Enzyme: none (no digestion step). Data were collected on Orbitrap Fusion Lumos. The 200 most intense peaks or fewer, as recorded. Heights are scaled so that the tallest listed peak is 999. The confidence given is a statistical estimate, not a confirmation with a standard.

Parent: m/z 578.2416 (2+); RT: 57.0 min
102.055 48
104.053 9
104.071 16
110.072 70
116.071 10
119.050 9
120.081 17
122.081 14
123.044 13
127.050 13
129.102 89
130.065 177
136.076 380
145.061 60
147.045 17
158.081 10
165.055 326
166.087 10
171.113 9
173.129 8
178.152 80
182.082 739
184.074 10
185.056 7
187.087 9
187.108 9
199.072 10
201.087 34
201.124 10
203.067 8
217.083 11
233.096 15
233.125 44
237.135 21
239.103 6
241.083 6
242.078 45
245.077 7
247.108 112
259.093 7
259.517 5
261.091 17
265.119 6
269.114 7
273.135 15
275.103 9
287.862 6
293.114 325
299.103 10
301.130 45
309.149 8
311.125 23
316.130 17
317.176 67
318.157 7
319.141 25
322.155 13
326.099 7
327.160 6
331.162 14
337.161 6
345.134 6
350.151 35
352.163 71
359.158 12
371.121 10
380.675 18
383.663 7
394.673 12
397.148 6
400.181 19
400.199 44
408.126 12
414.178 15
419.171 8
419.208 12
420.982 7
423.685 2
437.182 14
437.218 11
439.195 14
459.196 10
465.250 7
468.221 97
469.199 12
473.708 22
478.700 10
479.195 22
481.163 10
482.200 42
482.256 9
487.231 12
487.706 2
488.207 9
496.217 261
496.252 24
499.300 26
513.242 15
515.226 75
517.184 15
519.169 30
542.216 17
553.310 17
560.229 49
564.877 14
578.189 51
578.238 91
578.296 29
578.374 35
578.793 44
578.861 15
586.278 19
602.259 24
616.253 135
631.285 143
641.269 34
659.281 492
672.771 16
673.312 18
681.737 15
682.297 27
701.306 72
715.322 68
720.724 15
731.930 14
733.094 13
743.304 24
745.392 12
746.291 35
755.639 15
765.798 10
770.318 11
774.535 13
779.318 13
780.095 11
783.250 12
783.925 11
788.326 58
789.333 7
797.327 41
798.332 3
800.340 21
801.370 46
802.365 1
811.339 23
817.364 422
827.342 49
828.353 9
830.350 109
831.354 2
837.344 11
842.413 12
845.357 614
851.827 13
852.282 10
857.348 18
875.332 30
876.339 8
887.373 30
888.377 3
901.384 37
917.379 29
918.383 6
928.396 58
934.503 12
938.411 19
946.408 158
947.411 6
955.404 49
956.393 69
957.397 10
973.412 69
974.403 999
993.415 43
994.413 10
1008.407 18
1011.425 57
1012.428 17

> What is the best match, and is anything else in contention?
GSDVHYWEY
Match confidence: confident
Alternatives: none in contention

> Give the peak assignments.
182.082,y1
311.125,y2
797.327,y5
1011.425,y7
145.061,b2
359.158,b4
496.217,b5
659.281,b6
845.357,b7
974.403,b8
487.706,b8++
293.114,y2-H2O
479.195,y3-H2O
779.318,y5-H2O
993.415,y7-H2O
127.050,b2-H2O
242.078,b3-H2O
641.269,b6-H2O
827.342,b7-H2O
414.178,b7-H2O++
956.393,b8-H2O
478.700,b8-H2O++
331.162,a4
468.221,a5
631.285,a6
817.364,a7
946.408,a8
578.238,p++
185.056,internal SD-H2O
203.067,internal SD
237.135,internal VH
273.135,internal HY-CO
301.130,internal HY
316.130,internal WE
322.155,internal YW-CO
350.151,internal YW
352.163,internal DVH
400.199,internal VHY
439.195,internal SDVH
515.226,internal DVHY
586.278,internal VHYW
616.253,internal HYWE
102.055,immonium E
110.072,immonium H
136.076,immonium Y
798.332,y5 isotope
947.411,a8 isotope
957.397,b8-H2O isotope
994.413,y7-H2O isotope
1012.428,y7 isotope

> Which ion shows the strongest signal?
The ion observed at m/z 974.403 is b8. It represents the first 8 residues (GSDVHYWE), charge 1+.

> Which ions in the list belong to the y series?
y1, y2, y5 and y7.